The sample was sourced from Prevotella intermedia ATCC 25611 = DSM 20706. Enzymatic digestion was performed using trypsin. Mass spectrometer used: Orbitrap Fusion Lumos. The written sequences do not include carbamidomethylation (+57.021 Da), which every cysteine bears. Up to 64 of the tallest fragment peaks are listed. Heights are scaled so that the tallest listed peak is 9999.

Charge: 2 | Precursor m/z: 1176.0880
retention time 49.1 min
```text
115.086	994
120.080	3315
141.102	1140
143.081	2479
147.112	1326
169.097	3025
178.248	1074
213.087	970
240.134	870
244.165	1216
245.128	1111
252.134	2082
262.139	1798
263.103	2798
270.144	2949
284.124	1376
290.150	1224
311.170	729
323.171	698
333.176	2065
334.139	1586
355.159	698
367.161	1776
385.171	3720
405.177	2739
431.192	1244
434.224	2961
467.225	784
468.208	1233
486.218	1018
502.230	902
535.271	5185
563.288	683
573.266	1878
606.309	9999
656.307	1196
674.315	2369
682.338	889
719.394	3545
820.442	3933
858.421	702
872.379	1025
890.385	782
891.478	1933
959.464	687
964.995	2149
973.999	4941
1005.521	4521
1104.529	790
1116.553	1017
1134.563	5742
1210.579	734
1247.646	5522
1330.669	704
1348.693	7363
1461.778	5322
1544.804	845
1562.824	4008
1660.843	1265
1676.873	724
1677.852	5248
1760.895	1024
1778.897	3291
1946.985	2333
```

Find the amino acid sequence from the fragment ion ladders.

The 2+ precursor at m/z 1176.0880 corresponds to a neutral mass of 2350.161 Da.

With water plus a proton (19.018) as the starting point, the y ladder from the C-terminus reads:
y1 147.112: +128.094 = K
y2 262.139: +115.027 = D
y3 333.176: +71.037 = A
y4 434.224: +101.048 = T
y5 535.271: +101.047 = T
y6 606.309: +71.038 = A
y7 719.394: +113.085 = L/I
y8 820.442: +101.048 = T
y9 891.478: +71.036 = A
y10 1005.521: +114.043 = N
y11 1134.563: +129.042 = E
y12 1247.646: +113.083 = L/I
y13 1348.693: +101.047 = T
y14 1461.778: +113.085 = L/I
y15 1562.824: +101.046 = T
y16 1677.852: +115.028 = a gap consistent with D
y17 1778.897: +101.045 = T
y19 1946.985: +168.088 = maybe A + P; order not shown
Gap from the last y ion to MH+: 404.18 = a stretch that the mass alone does not identify

b series from the N-terminal end, starting value H+ (1.007):
b2 143.081: +142.074 = a gap consistent with A + A
b3 290.150: +147.069 = F
b4 405.177: +115.027 = D
b5 502.230: +97.053 = P
b6 573.266: +71.036 = A
b7 674.315: +101.049 = T
b9 890.385: +216.070 = maybe D + T, or E + S; order not shown
b11 1104.529: +214.144 = maybe L/I + T; order not shown

Result: [gap 142.074]FDPAT[gap 115.028]TLTLENATLATTADK, incomplete where a mass is shown. Leu and Ile weigh the same, so both are written L.

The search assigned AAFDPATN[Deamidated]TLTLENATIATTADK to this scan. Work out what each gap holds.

- AA: calculated 142.074, observed 142.074
- N[Deamidated]: calculated 115.027, observed 115.028
Whole peptide: calculated 2350.154 Da, measured 2350.161.

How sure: 0.99
Peak assignments: y6 = 606.309 | y13 = 1348.693 | y11 = 1134.563 | y12 = 1247.646 | y14 = 1461.778 | y16 = 1677.852 | y5 = 535.271 | y19++ = 973.999 | y10 = 1005.521 | y15 = 1562.824 | y8 = 820.442 | internal DPAT = 385.171 | y7 = 719.394 | F immonium = 120.080 | y17 = 1778.897 | internal PA = 169.097 | y4 = 434.224 | internal PAT = 270.144 | internal FD = 263.103 | b4 = 405.177 | b2 = 143.081 | b7 = 674.315 | y19 = 1946.985 | y19-H2O++ = 964.995 | internal PAT-H2O = 252.134 | y3 = 333.176 | y9 = 891.478 | b6 = 573.266 | y2 = 262.139 | internal AFD = 334.139 | internal DPA = 284.124 | y1 = 147.112 | internal AFDP = 431.192 | b3 = 290.150 | b7-H2O = 656.307 | internal PA-CO = 141.102 | b9-H2O = 872.379 | y17-H2O = 1760.895 | internal PATN[Deamidated]T = 486.218 | y11-H2O = 1116.553 | a2 = 115.086 | internal DP = 213.087 | b5 = 502.230 | y15-H2O = 1544.804 | b11 = 1104.529 | b9 = 890.385